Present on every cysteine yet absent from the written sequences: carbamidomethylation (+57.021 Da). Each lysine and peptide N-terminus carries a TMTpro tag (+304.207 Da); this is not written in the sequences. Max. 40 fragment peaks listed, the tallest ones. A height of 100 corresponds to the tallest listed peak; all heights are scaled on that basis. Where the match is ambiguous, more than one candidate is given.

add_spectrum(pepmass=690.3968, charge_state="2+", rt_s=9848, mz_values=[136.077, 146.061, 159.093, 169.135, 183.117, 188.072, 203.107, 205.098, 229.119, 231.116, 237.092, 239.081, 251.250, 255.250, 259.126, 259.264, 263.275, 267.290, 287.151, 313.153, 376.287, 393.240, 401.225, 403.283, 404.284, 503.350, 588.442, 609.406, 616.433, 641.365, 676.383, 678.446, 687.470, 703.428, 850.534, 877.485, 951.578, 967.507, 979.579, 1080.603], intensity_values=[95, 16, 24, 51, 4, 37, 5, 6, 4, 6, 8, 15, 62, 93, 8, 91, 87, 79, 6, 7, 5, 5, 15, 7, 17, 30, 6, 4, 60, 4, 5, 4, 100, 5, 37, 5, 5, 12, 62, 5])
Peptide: VVLAYEPVW
P(correct): 99%
Other possibilities: none in contention
Modifications: only the fixed ones; Chemical formula: C62[13C]7H103N11[15N]2O16; Precursor error: -2.2 ppm; Intensity explained: 42%; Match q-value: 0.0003; Order not fixed by the main ion series: P7-V8
Fragment ions: y1 at 205.098; y3 at 401.225; b1 at 404.284; b2 at 503.350; b3 at 616.433; b4 at 687.470; b5 at 850.534; b6 at 979.579; a1 at 376.287; a3 at 588.442; a6 at 951.578; imm(Y) at 136.077; imm(W) at 159.093

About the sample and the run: The sample originates from Cricetulus griseus. The sample: run type: fraction series; strain: CHO-K1 GS; material: cells; extract: tryptic peptides, high pH reversed-phase fraction; fraction: fraction 3. Peptides were generated by digestion with trypsin. Source instrument: timsTOF Pro.